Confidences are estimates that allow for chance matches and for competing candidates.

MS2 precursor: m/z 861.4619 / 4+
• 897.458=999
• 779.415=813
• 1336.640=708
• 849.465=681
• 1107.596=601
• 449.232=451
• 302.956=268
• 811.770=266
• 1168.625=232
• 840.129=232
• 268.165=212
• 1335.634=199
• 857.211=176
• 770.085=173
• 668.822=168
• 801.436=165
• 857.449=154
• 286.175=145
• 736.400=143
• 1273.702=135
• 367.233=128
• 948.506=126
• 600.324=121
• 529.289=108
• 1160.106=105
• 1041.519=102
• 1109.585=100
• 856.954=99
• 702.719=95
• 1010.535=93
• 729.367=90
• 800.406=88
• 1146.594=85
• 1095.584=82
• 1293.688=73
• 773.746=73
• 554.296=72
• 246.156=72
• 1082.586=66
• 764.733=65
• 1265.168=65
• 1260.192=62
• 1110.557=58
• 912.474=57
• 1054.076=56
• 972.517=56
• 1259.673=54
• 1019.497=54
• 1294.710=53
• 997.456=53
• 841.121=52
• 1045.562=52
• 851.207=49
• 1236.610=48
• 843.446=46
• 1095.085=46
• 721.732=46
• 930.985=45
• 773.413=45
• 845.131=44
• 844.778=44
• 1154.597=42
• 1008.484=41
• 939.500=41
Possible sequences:
1) ALLEREAEEARRQLAALGQTEPLPAEAPWAR | 90%
Modified residues: none
Formula: C150H244N46O47
Precursor error: +2.0 ppm
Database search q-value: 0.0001
Protein match: Rho guanine nucleotide exchange factor 2 (ARHGEF2, Q92974)
Protein positions: 847-877
Protein's organism: Homo sapiens
Order not shown by the fragments: A1-E8, A10-Q19, P28-W29, A30-R31
Peak assignments:
246.156: y(2)
529.289: y(4)
600.324: y(5)
729.367: y(6)
800.406: y(7)
897.458: y(8)
449.232: y(8)^2
1010.535: y(9)
1107.596: y(10)
554.296: y(10)^2
801.436: y(22)^3
912.474: b(8)
1041.519: b(9)
702.719: b(19)^3
736.400: b(20)^3
1168.625: b(21)^2
779.415: b(21)^3
811.770: b(22)^3
1273.702: b(23)^2
849.465: b(23)^3
948.506: b(26)^3
1095.085: b(20)-H2O^2
1095.584: b(20)-NH3^2
1160.106: b(21)-NH3^2
1265.168: b(23)-NH3^2
856.954: prec-H2O^4
857.211: prec-NH3^4

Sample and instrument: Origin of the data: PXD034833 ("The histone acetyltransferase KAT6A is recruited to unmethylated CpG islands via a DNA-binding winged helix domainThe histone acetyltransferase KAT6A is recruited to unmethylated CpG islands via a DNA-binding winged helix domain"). The sample comes from Homo sapiens. Recorded for this sample: strain: HEK293; material: cells; extract: FLAG immunoprecipitation. Proteolysis was carried out with trypsin. The fragmentation method was HCD, and the measurements were made on Q Exactive HF.